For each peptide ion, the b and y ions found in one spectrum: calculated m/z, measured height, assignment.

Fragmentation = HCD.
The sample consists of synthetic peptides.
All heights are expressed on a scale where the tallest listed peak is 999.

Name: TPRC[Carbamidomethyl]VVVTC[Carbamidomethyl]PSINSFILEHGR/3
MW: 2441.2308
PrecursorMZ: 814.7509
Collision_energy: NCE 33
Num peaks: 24
175.119 274 y1
232.140 214 y2
357.192 143 b6^2
369.199 535 y3
457.250 107 b8^2
498.242 321 y4
537.265 71 b9^2
611.326 535 y5
614.308 262 b5
685.365 250 y12^2
713.376 535 b6
724.410 452 y6
812.445 452 b7
815.904 428 y14^2
871.478 369 y7
913.492 440 b8
958.510 523 y8
1037.527 71 b18^2
1072.553 999 y9
1185.637 178 y10
1257.608 119 b11
1272.670 214 y11
1369.722 380 y12
1370.692 642 b12

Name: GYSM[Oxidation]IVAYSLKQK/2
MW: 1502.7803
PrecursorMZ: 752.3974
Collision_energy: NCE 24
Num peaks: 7
568.244 200 b5
603.382 200 y5
642.355 799 y11^2
766.446 400 y6
837.483 799 y7
936.551 999 y8
1049.635 400 y9

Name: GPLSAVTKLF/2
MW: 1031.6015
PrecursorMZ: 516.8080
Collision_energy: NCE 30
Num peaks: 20
155.081 999 b2
166.086 280 y1
268.166 340 b3
279.170 170 y2
355.198 180 b4
377.727 30 b8^2
407.265 190 y3
426.235 110 b5
434.269 20 b9^2
439.771 20 y8^2
488.297 140 y9^2
508.313 360 y4
525.303 90 b6
607.381 240 y5
626.351 80 b7
678.419 330 y6
754.446 80 b8
765.451 669 y7
867.530 180 b9
878.535 220 y8

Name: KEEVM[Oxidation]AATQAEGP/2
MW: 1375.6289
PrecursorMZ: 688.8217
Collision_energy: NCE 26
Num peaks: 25
116.071 440 y1
173.092 999 y2
302.135 100 y3
373.172 80 y4
387.187 20 b3
388.186 30 b7^2
438.710 30 b8^2
486.256 60 b4
501.230 60 y5
502.740 70 b9^2
538.258 210 b10^2
602.278 70 y6
602.779 60 b11^2
631.290 80 b12^2
633.291 70 b5
673.315 20 y7
704.328 90 b6
744.352 20 y8
775.365 210 b7
876.413 100 b8
891.388 20 y9
1004.472 180 b9
1075.509 220 b10
1204.551 460 b11
1261.573 150 b12

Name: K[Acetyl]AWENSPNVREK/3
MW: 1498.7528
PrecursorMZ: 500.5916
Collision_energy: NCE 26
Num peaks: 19
147.113 70 y1
242.150 230 b2
371.714 220 y6^2
415.230 70 y7^2
428.229 60 b3
432.257 10 y3
472.251 70 y8^2
531.325 20 y4
536.773 130 y9^2
557.272 70 b4
629.812 999 y10^2
645.368 50 y5
665.331 390 y11^2
671.315 70 b5
677.331 10 b11^2
742.421 230 y6
758.347 20 b6
829.453 80 y7
943.496 70 y8

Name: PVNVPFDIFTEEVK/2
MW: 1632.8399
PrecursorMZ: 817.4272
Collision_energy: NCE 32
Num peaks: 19
147.113 70 y1
197.128 260 b2
246.181 50 y2
311.171 999 b3
375.224 40 y3
410.240 240 b4
504.266 40 y4
507.293 20 b5
605.314 80 y5
612.811 40 y10^2
752.383 100 y6
769.388 20 b7
865.467 50 y7
882.472 20 b8
1127.562 40 y9
1224.615 589 y10
1323.683 30 y11
1437.726 70 y12
1536.794 10 y13

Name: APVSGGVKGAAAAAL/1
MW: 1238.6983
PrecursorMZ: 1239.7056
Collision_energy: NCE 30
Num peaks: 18
169.097 80 b2
268.166 90 b3
355.198 80 b4
412.219 70 b5
469.241 350 b6
568.309 829 b7
672.404 629 y8
696.404 569 b8
753.425 440 b9
771.472 80 y9
824.462 869 b10
828.494 80 y10
885.515 120 y11
895.500 859 b11
966.537 889 b12
972.547 290 y12
1037.574 999 b13
1168.668 130 y14

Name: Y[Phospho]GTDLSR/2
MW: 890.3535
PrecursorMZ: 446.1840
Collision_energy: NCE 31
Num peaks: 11
175.119 240 y1
245.635 20 y4^2
262.151 809 y2
296.158 30 y5^2
301.058 509 b2
375.235 859 y3
402.106 200 b3
490.262 999 y4
517.133 20 b4
591.310 589 y5
648.331 839 y6

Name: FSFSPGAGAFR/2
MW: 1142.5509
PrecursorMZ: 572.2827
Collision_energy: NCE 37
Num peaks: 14
175.119 100 y1
235.108 270 b2
322.187 20 y2
338.182 250 y7^2
381.698 20 y8^2
393.224 10 y3
450.246 90 y4
469.208 10 b4
521.283 90 y5
578.305 310 y6
675.357 999 y7
762.389 360 y8
909.458 220 y9
996.490 130 y10

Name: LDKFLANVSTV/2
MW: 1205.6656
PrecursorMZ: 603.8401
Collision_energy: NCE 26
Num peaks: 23
118.086 190 y1
219.134 999 y2
229.118 120 b2
306.166 350 y3
357.213 110 b3
401.727 120 b7^2
405.234 60 y4
451.261 190 b8^2
494.777 120 b9^2
504.282 200 b4
519.277 90 y5
545.301 140 b10^2
590.314 130 y6
617.366 470 b5
688.403 350 b6
703.398 40 y7
802.446 440 b7
850.467 20 y8
901.514 689 b8
978.562 100 y9
988.546 380 b9
1089.594 110 b10
1093.589 50 y10